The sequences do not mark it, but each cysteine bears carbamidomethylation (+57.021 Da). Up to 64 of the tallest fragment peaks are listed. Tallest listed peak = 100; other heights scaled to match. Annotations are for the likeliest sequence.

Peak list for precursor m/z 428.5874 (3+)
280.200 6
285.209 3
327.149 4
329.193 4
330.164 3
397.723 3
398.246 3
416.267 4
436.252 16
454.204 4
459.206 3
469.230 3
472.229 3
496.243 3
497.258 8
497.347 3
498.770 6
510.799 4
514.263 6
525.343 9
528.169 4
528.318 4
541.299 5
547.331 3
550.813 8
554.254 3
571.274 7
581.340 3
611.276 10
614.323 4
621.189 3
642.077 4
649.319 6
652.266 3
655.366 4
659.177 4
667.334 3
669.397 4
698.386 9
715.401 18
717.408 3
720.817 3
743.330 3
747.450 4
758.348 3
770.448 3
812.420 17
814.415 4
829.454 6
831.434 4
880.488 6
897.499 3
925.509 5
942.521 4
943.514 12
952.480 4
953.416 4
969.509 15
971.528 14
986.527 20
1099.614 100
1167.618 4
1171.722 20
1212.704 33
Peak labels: 416.267 -> y3 | 715.401 -> y6 | 436.252 -> y7^2 | 986.527 -> y8 | 1099.614 -> y9 | 1212.704 -> y10 | 698.386 -> b6 | 498.770 -> b9^2 | 398.246 -> y3-18 | 969.509 -> y8-17 | 541.299 -> y9-18^2 | 280.200 -> b3-18
Sequence: AIIDREGIQLR
ID confidence: 98%
PTMs: none | Formula: C55H98N18O17 | Monoisotopic mass: 1282.7357 Da | Error: +3.6 ppm | Cleavages seen: 8 of 10 | Neutral mass: 1282.740 Da

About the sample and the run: Enzymatic digestion was performed using trypsin. The instrument was timsTOF Pro.